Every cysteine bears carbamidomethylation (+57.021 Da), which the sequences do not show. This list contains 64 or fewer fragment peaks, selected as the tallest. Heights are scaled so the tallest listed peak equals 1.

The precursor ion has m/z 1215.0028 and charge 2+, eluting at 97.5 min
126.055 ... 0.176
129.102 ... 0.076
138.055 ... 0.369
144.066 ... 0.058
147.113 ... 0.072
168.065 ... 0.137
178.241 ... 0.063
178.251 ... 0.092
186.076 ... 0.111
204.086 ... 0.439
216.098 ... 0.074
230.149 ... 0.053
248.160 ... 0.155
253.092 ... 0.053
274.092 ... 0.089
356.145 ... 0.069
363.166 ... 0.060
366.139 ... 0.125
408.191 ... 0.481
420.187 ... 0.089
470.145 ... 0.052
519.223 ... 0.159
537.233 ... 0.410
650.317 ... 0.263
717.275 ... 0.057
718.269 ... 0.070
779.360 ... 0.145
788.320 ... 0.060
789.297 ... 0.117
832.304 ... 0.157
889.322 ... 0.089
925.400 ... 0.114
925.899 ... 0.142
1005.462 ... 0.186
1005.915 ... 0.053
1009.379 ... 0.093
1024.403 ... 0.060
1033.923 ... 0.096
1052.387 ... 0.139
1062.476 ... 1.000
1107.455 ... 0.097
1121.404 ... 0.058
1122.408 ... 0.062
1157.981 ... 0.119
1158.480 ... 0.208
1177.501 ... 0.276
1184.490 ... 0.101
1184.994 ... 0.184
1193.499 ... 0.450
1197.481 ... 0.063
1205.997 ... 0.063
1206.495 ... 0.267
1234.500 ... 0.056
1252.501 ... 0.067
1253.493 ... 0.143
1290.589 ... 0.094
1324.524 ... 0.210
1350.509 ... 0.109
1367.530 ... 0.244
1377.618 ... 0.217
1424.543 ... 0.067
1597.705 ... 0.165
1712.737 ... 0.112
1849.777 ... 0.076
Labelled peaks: [(147.113, "y1 +K"), (248.160, "y2 +T"), (408.191, "y3 +C"), (537.233, "y4 +E"), (650.317, "y5 +I"), (779.360, "y6 +E"), (1005.462, "y8 +PE"), (1062.476, "y9 +G"), (1177.501, "y10 +D"), (1290.589, "y11 +L"), (1377.618, "y12 +S"), (1597.705, "y14 +GY"), (1712.737, "y15 +D"), (1849.777, "y16 +H"), (925.400, "y16++"), (1033.923, "y18++ +GC"), (1107.455, "y19++ +F"), (1157.981, "y20++ +T"), (216.098, "b2 +(carb)-AT"), (363.166, "b3 +F"), (420.187, "b4 +G"), (717.275, "b6 +CH"), (832.304, "b7 +D"), (889.322, "b8 +G"), (1052.387, "b9 +Y"), (1252.501, "b11 +SL"), (1367.530, "b12 +D"), (1424.543, "b13 +G"), (129.102, "y1-H2O"), (230.149, "y2-H2O"), (519.223, "y4-H2O"), (1121.404, "b10-H2O"), (1234.500, "b11-H2O"), (1205.997, "precursor-H2O++"), (1206.495, "precursor-NH3++"), (253.092, "HD internal"), (356.145, "PEE internal"), (470.145, "GCHD internal"), (925.899, "y16++ 13C"), (1122.408, "b10-H2O 13C"), (1158.480, "y20++ 13C")]
Possible identities:
1. (carb)-ATFGCHDGYSLDGPEEIECTK	80%

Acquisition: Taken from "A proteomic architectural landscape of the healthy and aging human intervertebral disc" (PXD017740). The specimen is from Homo sapiens. Experimental condition: material: intervertebral disc; extract: 4M guanidine hydrochloride extract, tryptic peptides; fraction: high pH reversed-phase fraction 2. The proteins had been digested by trypsin. Acquired on Orbitrap Fusion Lumos with HCD.